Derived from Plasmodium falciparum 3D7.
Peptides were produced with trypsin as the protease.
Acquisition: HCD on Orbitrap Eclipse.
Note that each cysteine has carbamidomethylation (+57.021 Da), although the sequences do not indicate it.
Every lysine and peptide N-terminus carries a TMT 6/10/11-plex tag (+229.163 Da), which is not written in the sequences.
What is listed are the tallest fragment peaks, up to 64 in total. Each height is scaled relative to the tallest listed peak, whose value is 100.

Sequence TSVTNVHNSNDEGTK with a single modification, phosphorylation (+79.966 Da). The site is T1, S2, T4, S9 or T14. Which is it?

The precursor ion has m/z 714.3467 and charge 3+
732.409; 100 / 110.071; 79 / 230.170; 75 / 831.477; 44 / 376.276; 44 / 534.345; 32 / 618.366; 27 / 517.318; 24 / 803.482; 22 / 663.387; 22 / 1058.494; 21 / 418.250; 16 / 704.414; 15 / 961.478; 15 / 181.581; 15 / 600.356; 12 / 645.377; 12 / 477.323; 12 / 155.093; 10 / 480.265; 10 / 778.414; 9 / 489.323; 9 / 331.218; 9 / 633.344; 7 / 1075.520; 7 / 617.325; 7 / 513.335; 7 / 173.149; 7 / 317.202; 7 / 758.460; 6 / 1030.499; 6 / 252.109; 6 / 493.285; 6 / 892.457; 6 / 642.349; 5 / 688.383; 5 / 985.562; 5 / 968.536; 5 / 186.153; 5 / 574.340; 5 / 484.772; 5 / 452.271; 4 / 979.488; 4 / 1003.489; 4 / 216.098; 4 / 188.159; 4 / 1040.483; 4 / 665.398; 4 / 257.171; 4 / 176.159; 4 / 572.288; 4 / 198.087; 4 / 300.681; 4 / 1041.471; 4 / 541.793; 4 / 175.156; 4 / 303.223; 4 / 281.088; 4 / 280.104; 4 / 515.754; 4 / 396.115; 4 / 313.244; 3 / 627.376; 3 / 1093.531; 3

The modification must be on S9, not on T4, to fit b4 at 618.366, b5 at 732.409 and b6 at 831.477. The site that agrees with y2 at 477.323, y3 at 534.345 and y4 at 663.387 is S9 and not T14. S9 accounts for b4 at 618.366, b5 at 732.409 and b6 at 831.477, which S2 cannot do. The site turns out to be S9: TSVTNVHNS[Phospho]NDEGTK.

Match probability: 0.99
Peak annotations: 376.276 -> y1 | 477.323 -> y2 | 534.345 -> y3 | 663.387 -> y4 | 778.414 -> y5 | 892.457 -> y6 | 331.218 -> b1 | 418.250 -> b2 | 517.318 -> b3 | 618.366 -> b4 | 732.409 -> b5 | 831.477 -> b6 | 968.536 -> b7 | 484.772 -> b7++ | 541.793 -> b8++ | 645.377 -> y4-H2O | 961.478 -> y7-H3PO4 | 1075.520 -> y8-H3PO4 | 600.356 -> b4-H2O | 303.223 -> a1 | 489.323 -> a3 | 704.414 -> a5 | 803.482 -> a6 | 198.087 -> internal-TN-H2O | 216.098 -> internal-TN | 252.109 -> internal-HN | 110.071 -> immonium H | 230.170 -> cleaved tag